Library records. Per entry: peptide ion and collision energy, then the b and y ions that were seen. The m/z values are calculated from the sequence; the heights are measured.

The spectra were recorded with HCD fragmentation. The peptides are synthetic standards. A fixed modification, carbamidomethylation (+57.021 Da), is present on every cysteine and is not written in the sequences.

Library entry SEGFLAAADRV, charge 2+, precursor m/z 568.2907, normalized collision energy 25
217.082 : 40 "b2+"
274.103 : 28 "b3+"
274.187 : 5 "y2+"
358.208 : 3 "y7++"
389.214 : 11 "y3+"
421.172 : 26 "b4+"
431.743 : 1 "y8++"
460.251 : 27 "y4+"
509.751 : 4 "b10++"
524.775 : 2 "y10++"
531.289 : 58 "y5+"
534.256 : 15 "b5+"
602.326 : 100 "y6+"
605.293 : 7 "b6+"
676.330 : 3 "b7+"
715.410 : 62 "y7+"
862.478 : 8 "y8+"
919.500 : 41 "y9+"

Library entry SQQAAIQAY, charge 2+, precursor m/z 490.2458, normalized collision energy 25
182.081 : 100 "y1+"
216.098 : 13 "b2+"
253.118 : 50 "y2+"
344.156 : 10 "b3+"
381.177 : 14 "y3+"
415.194 : 14 "b4+"
486.231 : 44 "b5+"
494.261 : 10 "y4+"
565.298 : 3 "y5+"
599.315 : 35 "b6+"
727.373 : 16 "b7+"
798.410 : 22 "b8+"

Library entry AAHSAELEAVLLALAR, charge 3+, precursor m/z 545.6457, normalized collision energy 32
175.119 : 12 "y1+"
246.156 : 11 "y2+"
272.184 : 2 "y5++"
280.140 : 4 "b3+"
328.726 : 2 "y6++"
340.672 : 3 "b7++"
359.240 : 27 "y3+"
367.172 : 4 "b4+"
405.193 : 15 "b8++"
430.277 : 93 "y4+"
438.210 : 5 "b5+"
440.712 : 28 "b9++"
490.246 : 12 "b10++"
543.361 : 100 "y5+"
546.788 : 4 "b11++"
567.252 : 21 "b6+"
656.445 : 73 "y6+"
680.336 : 18 "b7+"
755.514 : 14 "y7+"
809.379 : 29 "b8+"
826.551 : 9 "y8+"
880.416 : 57 "b9+"
955.594 : 1 "y9+"
979.484 : 26 "b10+"
1092.568 : 5 "b11+"

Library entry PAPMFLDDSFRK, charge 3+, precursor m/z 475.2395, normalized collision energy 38
147.113 : 23 "y1+"
169.097 : 85 "b2+"
225.645 : 3 "y3++"
266.150 : 30 "b3+"
269.161 : 28 "y4++"
303.214 : 12 "y2+"
326.674 : 13 "y5++"
384.188 : 6 "y6++"
397.190 : 39 "b4+"
440.730 : 8 "y7++"
450.282 : 26 "y3+"
514.264 : 12 "y8++"
537.314 : 97 "y4+"
544.259 : 31 "b5+"
579.784 : 8 "y9++"
628.311 : 9 "y10++"
652.341 : 79 "y5+"
767.368 : 100 "y6+"
880.452 : 57 "y7+"
1027.521 : 61 "y8+"
1158.561 : 27 "y9+"

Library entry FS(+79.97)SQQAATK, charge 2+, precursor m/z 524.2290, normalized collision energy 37
147.113 : 90 "y1+"
248.160 : 92 "y2+"
319.198 : 85 "y3+"
390.235 : 100 "y4+"
518.293 : 85 "y5+"
646.352 : 38 "y6+"
733.384 : 44 "y7+"
900.382 : 19 "y8+"

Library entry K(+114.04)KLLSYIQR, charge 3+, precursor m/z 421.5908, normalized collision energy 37
175.119 : 45 "y1+"
208.634 : 5 "y3++"
303.178 : 71 "y2+"
371.240 : 8 "b2+"
416.262 : 100 "y3+"
484.324 : 10 "b3+"
510.814 : 3 "y8++"
579.325 : 50 "y4+"
666.357 : 77 "y5+"
684.440 : 2 "b5+"
779.441 : 32 "y6+"
892.525 : 36 "y7+"
1020.620 : 12 "y8+"

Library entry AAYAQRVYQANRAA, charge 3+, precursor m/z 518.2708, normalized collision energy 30
143.081 : 10 "b2+"
306.145 : 5 "b3+"
331.174 : 2 "b6++"
431.236 : 3 "y4+"
502.273 : 11 "y5+"
524.786 : 7 "y9++"
588.815 : 35 "y10++"
624.334 : 78 "y11++"
630.332 : 10 "y6+"
661.342 : 2 "b6+"
705.865 : 100 "y12++"
741.384 : 16 "y13++"
760.410 : 3 "b7+"
793.395 : 7 "y7+"
892.464 : 2 "y8+"

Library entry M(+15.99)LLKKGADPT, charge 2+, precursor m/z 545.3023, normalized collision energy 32
120.066 : 2 "y1+"
217.118 : 100 "y2+"
261.127 : 11 "b2+"
332.145 : 4 "y3+"
374.211 : 15 "b3+"
379.733 : 2 "b7++"
415.243 : 3 "y8++"
437.247 : 15 "b8++"
471.785 : 3 "y9++"
485.773 : 7 "b9++"
588.299 : 8 "y6+"
630.401 : 4 "b5+"
716.394 : 15 "y7+"
758.459 : 8 "b7+"
829.478 : 22 "y8+"
873.486 : 49 "b8+"
942.562 : 2 "y9+"